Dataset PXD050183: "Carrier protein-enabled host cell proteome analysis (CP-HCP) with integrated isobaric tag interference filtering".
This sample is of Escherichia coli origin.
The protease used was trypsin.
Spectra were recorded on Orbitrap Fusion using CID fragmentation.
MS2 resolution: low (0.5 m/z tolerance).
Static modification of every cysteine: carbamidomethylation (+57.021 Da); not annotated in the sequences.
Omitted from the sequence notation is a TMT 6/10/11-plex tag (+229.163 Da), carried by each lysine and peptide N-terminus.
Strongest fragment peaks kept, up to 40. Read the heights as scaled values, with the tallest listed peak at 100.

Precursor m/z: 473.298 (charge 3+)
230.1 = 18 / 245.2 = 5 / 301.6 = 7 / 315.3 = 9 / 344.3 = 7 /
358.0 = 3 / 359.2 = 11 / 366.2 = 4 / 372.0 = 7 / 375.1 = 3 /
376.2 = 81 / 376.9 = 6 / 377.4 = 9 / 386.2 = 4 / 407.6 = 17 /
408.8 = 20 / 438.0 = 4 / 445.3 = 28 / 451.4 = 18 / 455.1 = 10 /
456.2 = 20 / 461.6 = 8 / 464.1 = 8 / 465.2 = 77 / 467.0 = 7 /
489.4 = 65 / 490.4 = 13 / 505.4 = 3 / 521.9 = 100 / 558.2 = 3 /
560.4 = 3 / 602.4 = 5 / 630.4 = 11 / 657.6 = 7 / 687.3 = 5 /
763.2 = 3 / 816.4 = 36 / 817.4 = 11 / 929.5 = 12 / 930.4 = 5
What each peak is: 376.2 -> y1 +K; 489.4 -> y2 +I; 245.2 -> y2(2+); 602.4 -> y3 +I; 301.6 -> y3(2+); 366.2 -> y4(2+) +E; 445.3 -> b2 +SQ; 558.2 -> b3 +L; 687.3 -> b4 +E; 344.3 -> b4(2+); 816.4 -> b5 +E; 408.8 -> b5(2+); 929.5 -> b6 +I; 465.2 -> b6(2+); 521.9 -> b7(2+) +I; 359.2 -> y1-NH3; 490.4 -> y2 M+1; 817.4 -> b5 M+1; 930.4 -> b6 M+1
Putative IDs:
1) SQLEEIIK | confident, 99%
PTMs: only the fixed ones
Calculated monoisotopic mass: 1416.8594 Da
Matched intensity: 74%
Backbone bonds with an ion: 6 of 7
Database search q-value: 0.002
Protein match: Universal stress protein F (uspF, P0A4P7)
Position in protein: 70-77
Measured neutral mass: 1416.872 Da